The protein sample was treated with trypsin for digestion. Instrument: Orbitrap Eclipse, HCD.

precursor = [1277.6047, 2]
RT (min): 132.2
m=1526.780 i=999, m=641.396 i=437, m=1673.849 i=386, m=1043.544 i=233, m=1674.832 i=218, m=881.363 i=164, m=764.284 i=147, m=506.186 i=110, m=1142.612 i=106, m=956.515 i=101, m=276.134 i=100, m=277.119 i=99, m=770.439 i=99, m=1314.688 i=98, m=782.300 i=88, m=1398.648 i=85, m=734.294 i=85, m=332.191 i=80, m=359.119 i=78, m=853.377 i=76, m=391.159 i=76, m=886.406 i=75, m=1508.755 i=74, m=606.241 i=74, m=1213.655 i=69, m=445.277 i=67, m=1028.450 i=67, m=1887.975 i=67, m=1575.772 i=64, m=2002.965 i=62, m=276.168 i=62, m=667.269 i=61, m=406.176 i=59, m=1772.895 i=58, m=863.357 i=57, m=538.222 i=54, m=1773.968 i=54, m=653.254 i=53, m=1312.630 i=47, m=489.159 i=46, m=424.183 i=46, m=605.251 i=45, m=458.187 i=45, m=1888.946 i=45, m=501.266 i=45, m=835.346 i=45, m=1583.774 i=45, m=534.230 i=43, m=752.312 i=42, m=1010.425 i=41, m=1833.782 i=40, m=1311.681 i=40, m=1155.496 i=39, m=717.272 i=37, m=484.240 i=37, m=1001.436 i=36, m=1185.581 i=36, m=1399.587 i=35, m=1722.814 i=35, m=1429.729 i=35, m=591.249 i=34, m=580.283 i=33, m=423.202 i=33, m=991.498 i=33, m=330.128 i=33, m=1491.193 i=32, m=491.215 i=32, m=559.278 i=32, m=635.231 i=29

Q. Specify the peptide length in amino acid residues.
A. 22 amino acid residues.

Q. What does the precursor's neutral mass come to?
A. 2553.195 Da, which is the difference m/z − 1.00728 multiplied by 2.

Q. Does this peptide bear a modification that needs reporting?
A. No, none.

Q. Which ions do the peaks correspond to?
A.
332.19: y3
445.28: y4
641.40: y6
770.44: y7
956.52: y8
1043.54: y9
1142.61: y10
1213.66: y11
1314.69: y12
1429.73: y13
1526.78: y14
1673.85: y15
1772.90: y16
2002.97: y18
277.12: b2
424.18: b3
667.27: b5
782.30: b6
881.36: b7
1508.76: y14-H2O
406.18: b3-H2O
534.23: b4-H2O
764.28: b6-H2O
863.36: b7-H2O
1010.43: b8-H2O
276.13: int. FQ
330.13: int. DDV
359.12: int. QDD
391.16: int. FQD
423.20: int. FFQ
458.19: int. QDDV
484.24: int. PDTAV
506.19: int. FQDD

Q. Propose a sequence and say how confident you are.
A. EFFQDDVFPDTAVSWEPVLNAK
Estimated probability: 0.99
Competing matches: none found

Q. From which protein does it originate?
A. Coronin (H671_7g18649, A0A061HW82), residues 840 to 861 (not unique: other genes encoding it, 1).

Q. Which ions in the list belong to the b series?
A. b2, b3, b5, b6 and b7.

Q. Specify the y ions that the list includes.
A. y3, y4, y6, y7, y8, y9, y10, y11, y12, y13, y14, y15, y16 and y18.